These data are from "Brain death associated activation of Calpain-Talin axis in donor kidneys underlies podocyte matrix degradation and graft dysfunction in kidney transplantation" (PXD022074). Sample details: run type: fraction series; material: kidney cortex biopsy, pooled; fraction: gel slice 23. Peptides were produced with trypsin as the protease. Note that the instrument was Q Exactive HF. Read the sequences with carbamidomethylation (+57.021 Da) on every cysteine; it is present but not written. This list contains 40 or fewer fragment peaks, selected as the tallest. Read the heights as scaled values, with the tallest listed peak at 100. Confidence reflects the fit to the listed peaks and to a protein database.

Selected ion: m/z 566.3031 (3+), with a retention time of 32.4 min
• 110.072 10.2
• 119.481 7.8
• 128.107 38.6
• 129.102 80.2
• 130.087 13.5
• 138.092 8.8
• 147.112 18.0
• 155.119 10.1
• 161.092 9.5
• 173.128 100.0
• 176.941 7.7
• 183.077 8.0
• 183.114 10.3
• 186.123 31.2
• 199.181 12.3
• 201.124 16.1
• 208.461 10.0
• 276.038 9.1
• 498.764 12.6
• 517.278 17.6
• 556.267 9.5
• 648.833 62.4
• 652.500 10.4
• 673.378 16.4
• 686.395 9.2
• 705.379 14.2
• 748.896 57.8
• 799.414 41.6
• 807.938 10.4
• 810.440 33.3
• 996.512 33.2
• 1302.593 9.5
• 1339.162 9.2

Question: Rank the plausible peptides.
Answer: VTSLGKDWHRPCLK
Estimated probability: 99%

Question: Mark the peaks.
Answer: 173.128 [a2], 129.102 [y1-H2O], 648.833 [y10++], 748.896 [y12++], 799.414 [y13++], 810.440 [y6], 996.512 [y7], 186.123 [int GK], 147.112 [y1], 517.278 [y4], 673.378 [y5], 201.124 [b2], 705.379 [y11++], 130.087 [y1-NH3], 498.764 [y7++], 183.114 [b2-H2O], 110.072 [imm. H], 556.267 [y8++]

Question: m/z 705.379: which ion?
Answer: m/z: 705.379 | Ion: y11++ | Description: the last 11 residues (LGKDWHRPCLK), charge 2+

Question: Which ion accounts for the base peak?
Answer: m/z 173.128 is identified as a2, representing the first 2 residues (VT), charge 1+, minus CO.

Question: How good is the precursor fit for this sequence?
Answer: The computed m/z is 566.3032; the error is therefore -0.2 ppm.

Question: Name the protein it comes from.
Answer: Cysteine-rich protein 1 (CRIP1, P50238), residues 17 to 30.